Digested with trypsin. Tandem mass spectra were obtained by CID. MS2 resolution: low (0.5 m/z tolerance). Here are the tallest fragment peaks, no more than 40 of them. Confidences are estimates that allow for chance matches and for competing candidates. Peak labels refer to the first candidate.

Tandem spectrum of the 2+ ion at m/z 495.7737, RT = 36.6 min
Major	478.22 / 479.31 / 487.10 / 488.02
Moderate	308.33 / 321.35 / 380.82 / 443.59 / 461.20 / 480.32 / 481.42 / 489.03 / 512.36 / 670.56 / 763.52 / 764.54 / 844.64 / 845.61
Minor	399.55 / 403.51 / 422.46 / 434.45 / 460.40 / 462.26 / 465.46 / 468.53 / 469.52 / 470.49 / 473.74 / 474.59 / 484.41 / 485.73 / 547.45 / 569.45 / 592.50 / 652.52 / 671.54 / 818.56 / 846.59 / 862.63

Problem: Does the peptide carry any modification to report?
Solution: Yes, record propionamide on C7.

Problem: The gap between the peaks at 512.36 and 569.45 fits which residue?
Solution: The gap equals 57.09 and corresponds to glycine (G), which has a residue mass of 57.02.

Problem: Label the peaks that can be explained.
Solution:
  321.35 y_2
  422.46 y_3
  479.31 y_4
  592.50 y_5
  399.55 b_3
  512.36 b_4
  569.45 b_5
  670.56 b_6
  844.64 b_7
  652.52 b_6-18
  487.10 precursor-18^2+
  480.32 y_4 iso1
  671.54 b_6 iso1
  845.61 b_7 iso1

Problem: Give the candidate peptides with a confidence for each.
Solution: REILGTC[+71.0371]K
Match confidence: fairly confident
Close rivals: none

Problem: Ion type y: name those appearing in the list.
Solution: y2, y3, y4 and y5.

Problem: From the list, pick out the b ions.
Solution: b3, b4, b5, b6 and b7.